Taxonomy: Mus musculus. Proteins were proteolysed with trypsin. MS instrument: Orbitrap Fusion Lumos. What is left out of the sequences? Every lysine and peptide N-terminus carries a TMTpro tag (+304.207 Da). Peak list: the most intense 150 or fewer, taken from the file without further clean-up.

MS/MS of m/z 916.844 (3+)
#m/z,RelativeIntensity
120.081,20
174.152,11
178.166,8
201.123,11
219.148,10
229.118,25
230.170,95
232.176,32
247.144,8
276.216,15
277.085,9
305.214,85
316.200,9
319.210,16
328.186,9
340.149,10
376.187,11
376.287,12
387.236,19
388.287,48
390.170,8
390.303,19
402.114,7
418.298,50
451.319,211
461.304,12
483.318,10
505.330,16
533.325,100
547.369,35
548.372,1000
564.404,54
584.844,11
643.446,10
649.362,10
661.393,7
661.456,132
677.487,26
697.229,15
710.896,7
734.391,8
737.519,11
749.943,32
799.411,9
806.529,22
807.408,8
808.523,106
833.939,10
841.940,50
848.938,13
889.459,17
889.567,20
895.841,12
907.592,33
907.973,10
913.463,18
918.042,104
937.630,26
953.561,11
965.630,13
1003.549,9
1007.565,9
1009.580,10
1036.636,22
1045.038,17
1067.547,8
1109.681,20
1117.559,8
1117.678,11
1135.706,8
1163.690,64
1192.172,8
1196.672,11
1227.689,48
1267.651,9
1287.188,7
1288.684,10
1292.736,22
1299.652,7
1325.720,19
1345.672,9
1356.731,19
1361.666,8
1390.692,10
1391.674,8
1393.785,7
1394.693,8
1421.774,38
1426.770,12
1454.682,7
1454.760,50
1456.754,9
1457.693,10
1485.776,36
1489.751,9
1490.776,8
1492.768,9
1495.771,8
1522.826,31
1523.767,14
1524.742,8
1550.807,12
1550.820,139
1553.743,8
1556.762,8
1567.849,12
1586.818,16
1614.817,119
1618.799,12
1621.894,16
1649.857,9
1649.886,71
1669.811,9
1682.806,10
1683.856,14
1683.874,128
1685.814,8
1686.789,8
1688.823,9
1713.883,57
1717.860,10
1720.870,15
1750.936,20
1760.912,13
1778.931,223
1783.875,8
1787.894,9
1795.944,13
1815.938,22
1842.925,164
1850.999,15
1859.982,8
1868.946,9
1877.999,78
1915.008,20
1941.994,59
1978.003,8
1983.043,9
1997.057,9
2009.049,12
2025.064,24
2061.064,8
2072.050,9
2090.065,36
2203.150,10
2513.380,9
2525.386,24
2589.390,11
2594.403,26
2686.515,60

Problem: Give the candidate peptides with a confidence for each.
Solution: KGSGEEEEIDIM(+15.99)ELLK (95%)

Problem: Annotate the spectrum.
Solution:
451.319,y1
564.404,y2
677.487,y3
806.529,y4
953.561,y5
737.519,b1
1196.672,b6
1325.720,b7
1454.760,b8
1567.849,b9
841.940,b10++
1795.944,b11
2072.050,b13
889.567,y5-CH4SO
1117.678,y7-CH4SO
1550.820,b9-NH3
1778.931,b11-NH3
1426.770,a8
390.170,int(IM(+15.99)E)
305.214,intact tag

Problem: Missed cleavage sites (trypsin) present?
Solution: The sequence shows 1: after K1.

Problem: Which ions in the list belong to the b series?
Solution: b1, b6, b7, b8, b9, b10, b11 and b13.

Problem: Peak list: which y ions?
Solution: y1, y2, y3, y4 and y5.

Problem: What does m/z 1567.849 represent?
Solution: What appears at m/z 1567.849 is b9, namely the first 9 residues (KGSGEEEEI), charge 1+.